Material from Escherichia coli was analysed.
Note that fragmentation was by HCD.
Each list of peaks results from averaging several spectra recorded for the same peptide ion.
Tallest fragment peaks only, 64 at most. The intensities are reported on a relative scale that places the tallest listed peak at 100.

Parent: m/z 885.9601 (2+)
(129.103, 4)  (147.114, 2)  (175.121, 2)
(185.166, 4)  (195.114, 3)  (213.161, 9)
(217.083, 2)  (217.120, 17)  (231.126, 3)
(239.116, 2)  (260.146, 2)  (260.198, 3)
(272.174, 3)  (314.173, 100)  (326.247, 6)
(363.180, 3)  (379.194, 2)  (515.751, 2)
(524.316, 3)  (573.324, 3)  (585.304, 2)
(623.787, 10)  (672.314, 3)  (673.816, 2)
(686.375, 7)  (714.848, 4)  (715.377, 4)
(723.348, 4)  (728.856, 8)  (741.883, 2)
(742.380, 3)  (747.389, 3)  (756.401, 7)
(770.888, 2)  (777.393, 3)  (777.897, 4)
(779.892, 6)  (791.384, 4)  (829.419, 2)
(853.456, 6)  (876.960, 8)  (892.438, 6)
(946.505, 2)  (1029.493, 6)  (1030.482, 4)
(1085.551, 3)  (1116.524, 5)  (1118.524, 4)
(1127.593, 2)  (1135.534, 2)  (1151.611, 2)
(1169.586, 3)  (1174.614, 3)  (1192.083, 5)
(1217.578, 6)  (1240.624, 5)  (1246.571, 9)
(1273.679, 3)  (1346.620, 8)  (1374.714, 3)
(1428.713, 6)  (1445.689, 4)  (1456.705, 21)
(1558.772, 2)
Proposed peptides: {"MKHTVEVM[Oxidation]IPEAEIK": "90%"}
Chemical formula: C77H131N19O24S2 | Theoretical neutral mass: 1769.9056 Da | Bond coverage: 8 of 14 | Taxon: Escherichia coli | Order not fixed by the main ion series: M1-K2, E6-V7, M8-I9, P10-E13
Peak annotations: 876.960 is parent-H2O²⁺; 686.375 is y6; 756.401 is y13²⁺; 129.103 is y1-H2O; 260.198 is y2; 1374.714 is y12; 1273.679 is y11; 1085.551 is b9; 1174.614 is y10; 379.194 is b3-H2O; 260.146 is b2; 147.114 is y1; 946.505 is y8
Another precursor seems to contribute: IVLVETSHTGNMGSVAR, 2+, precursor 885.96. Ions: 175.121 is y1; 213.161 is b2; 326.247 is b3; 791.384 is y8; 892.438 is y9; 1029.493 is y10; 1116.524 is y11; 1151.611 is b11; 1217.578 is y12; 1346.620 is y13; 1445.689 is y14; 1558.772 is y15